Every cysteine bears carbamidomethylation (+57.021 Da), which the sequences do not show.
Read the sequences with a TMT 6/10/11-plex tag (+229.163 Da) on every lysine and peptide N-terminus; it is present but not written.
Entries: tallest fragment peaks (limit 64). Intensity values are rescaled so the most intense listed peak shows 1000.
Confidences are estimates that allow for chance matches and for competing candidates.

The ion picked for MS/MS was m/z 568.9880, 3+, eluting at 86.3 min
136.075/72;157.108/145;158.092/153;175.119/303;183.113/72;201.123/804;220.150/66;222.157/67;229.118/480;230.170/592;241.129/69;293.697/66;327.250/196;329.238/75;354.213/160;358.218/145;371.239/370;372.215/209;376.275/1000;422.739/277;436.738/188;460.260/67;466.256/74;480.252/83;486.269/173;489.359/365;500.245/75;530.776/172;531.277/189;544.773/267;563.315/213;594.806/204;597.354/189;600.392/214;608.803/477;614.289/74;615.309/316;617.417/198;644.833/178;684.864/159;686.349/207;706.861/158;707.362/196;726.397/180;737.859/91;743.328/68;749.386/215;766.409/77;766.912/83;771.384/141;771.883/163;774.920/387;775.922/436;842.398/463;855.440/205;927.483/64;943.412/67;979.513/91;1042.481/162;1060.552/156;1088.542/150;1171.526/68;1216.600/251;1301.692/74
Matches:
* VRQ[Deamidated]EESEQIK (99%)
PTMs: deamidation on Q3
Mass error: -2.2 ppm
Explained intensity: 36%
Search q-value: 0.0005
Source protein: Keratin, type II cytoskeletal 7 (KRT7, P08729)
Order not shown by the fragments: R2-E4
Peaks accounted for:
230.170	cleaved tag
329.238	b1
372.215	b4++
376.275	y1
436.738	b5++
480.252	b6++
489.359	y2
544.773	b7++
563.315	p-NH3+++
597.354	b3-NH3
600.392	y3-NH3
608.803	b8++
617.417	y3
726.397	b4-NH3
855.440	b5-NH3
1088.542	b7
1216.600	b8

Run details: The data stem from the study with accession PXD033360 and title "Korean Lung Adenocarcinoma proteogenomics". Sampled organism(s): Homo sapiens. Recorded for this sample: material: lung tissue; clinical group: never-smoker lung adenocarcinoma without EGFR or ALK alteration; extract: tryptic peptides, high-pH reversed-phase fraction, global proteome; fraction: 10. The enzyme used for digestion was trypsin. The peptide ions were fragmented by HCD; the mass spectrometer was Q Exactive.